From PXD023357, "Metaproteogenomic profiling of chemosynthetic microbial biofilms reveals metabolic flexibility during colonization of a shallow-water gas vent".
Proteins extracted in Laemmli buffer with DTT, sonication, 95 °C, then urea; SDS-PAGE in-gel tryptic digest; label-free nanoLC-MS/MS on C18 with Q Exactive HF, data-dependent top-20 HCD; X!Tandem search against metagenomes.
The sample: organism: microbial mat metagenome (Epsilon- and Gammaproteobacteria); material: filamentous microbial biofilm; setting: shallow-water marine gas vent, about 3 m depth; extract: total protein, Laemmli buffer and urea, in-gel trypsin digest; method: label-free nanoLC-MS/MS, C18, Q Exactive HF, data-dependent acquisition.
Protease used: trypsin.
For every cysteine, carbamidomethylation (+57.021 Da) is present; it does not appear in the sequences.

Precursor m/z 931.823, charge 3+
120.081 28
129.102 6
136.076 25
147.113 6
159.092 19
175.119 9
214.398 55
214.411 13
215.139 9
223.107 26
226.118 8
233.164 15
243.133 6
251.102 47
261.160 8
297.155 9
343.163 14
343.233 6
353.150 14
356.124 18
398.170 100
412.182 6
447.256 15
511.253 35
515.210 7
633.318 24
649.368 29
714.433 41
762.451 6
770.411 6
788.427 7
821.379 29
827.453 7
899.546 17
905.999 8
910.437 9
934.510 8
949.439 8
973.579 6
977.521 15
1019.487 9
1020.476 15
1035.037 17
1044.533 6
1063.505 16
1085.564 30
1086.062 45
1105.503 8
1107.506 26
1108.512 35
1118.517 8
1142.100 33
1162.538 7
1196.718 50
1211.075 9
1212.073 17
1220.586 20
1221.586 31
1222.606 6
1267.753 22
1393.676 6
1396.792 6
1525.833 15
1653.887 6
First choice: SYFIITDSGGVQEEAPSLGKPVLVMR
How sure: 99%
Next best: none found
Chemical formula: C125H201N31O39S
Theoretical neutral mass: 2792.4419 Da
Share of listed intensity explained: 52%
Backbone bonds with an ion: 14 of 25
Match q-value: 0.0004
Neutral mass: 2792.447 Da
Order not fixed by the main ion series: S1-Y2, S8-V11, P16-L18, G19-K20, P21-M25
Peak identities:
120.081 28 immonium F
129.102 6 ?
136.076 25 immonium Y
147.113 6 ?
159.092 19 ?
175.119 9 y1
214.398 55 ?
214.411 13 ?
215.139 9 internal IT
223.107 26 a2
226.118 8 ?
233.164 15 internal FI-28
243.133 6 ?
251.102 47 b2
261.160 8 internal FI
297.155 9 ?
343.163 14 ?
343.233 6 ?
353.150 14 ?
356.124 18 ?
398.170 100 b3
412.182 6 ?
447.256 15 ?
511.253 35 b4
515.210 7 ?
633.318 24 ?
649.368 29 ?
714.433 41 y6
762.451 6 ?
770.411 6 ?
788.427 7 ?
821.379 29 ?
827.453 7 y15^2
899.546 17 y8
905.999 8 ?
910.437 9 ?
934.510 8 ?
949.439 8 ?
973.579 6 ?
977.521 15 y19^2
1019.487 9 ?
1020.476 15 ?
1035.037 17 y20^2
1044.533 6 ?
1063.505 16 ?
1085.564 30 y21^2
1086.062 45 y21^2+i
1105.503 8 ?
1107.506 26 ?
1108.512 35 ?
1118.517 8 ?
1142.100 33 y22^2
1162.538 7 ?
1196.718 50 y11
1211.075 9 ?
1212.073 17 ?
1220.586 20 ?
1221.586 31 ?
1222.606 6 ?
1267.753 22 y12
1393.676 6 ?
1396.792 6 y13
1525.833 15 y14
1653.887 6 y15